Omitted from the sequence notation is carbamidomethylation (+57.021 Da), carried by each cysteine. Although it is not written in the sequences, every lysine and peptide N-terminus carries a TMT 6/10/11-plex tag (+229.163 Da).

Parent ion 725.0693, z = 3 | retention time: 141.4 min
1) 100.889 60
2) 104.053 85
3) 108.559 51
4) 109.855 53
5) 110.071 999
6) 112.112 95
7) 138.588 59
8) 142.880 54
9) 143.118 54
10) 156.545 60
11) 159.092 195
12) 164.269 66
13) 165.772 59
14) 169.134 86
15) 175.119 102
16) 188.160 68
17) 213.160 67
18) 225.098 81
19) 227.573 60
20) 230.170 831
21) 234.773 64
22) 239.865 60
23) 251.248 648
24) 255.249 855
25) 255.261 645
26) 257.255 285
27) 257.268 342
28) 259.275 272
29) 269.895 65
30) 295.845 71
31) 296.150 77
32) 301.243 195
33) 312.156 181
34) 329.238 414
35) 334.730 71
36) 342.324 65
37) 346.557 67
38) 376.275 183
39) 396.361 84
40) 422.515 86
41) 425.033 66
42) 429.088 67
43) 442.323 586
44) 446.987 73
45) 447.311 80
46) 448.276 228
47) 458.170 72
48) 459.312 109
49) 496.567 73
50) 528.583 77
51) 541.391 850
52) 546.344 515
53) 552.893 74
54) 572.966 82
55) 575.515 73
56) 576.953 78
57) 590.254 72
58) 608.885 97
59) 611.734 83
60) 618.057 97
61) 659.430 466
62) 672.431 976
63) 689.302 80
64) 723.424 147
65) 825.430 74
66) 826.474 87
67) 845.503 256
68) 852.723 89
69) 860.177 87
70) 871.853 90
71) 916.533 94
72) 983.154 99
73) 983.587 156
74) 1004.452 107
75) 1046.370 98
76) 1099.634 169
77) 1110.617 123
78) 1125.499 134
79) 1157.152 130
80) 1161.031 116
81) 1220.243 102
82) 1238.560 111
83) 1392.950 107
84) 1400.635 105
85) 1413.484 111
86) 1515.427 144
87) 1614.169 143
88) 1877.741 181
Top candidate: VLVMPVDGSHWLSM(ox)K, probability 0.99
Chemical formula: C93[13C]8H163N21[15N]2O25S2
Calculated monoisotopic mass: 2172.1841 Da
Precursor mass error: +0.9 ppm
Explained intensity: 45%
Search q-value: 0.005
Residues the ladder does not order: P5-D7, G8-W11, L12-M14
Annotated peaks:
104.053,imm M
110.071,imm H
159.092,imm W
230.170,intact tag
301.243,a1
312.156,PVD internal
329.238,b1
376.275,y1
442.323,b2
459.312,y2-CH4SO
541.391,b3
546.344,y3-CH4SO
659.430,y4-CH4SO
672.431,b4
723.424,y4
845.503,y5-CH4SO
983.587,b7

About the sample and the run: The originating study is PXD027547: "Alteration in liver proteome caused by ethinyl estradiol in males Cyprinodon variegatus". Sample organism: Cyprinodon variegatus. Protease: trypsin. Spectra from LTQ Orbitrap Elite.